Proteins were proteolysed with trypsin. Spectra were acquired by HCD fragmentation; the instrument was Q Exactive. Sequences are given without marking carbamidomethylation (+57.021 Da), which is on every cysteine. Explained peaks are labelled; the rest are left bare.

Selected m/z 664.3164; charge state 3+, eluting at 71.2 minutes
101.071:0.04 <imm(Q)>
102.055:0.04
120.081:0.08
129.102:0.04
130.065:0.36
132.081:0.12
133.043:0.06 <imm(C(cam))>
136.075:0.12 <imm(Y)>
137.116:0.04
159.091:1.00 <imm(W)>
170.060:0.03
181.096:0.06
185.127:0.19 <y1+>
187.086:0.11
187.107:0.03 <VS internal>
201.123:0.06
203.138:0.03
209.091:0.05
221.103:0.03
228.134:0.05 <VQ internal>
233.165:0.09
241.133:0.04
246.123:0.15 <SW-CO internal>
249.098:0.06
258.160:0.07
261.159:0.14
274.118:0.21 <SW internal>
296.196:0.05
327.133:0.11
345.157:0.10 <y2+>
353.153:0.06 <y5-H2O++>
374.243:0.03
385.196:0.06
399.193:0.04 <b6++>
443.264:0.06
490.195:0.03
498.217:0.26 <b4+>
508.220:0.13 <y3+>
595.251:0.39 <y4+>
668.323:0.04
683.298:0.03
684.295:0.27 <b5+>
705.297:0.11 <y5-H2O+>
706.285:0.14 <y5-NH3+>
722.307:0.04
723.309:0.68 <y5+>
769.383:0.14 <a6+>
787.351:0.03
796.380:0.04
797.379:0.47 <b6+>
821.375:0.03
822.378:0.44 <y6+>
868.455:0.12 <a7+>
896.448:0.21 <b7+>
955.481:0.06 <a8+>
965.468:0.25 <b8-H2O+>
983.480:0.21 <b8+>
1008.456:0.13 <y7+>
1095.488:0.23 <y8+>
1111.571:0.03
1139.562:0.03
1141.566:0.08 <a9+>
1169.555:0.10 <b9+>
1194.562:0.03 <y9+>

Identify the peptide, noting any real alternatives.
{"TR[Label:13C(6)15N(4)]DDWLVSWVQSYCR[Label:13C(6)15N(4)]": "99%"}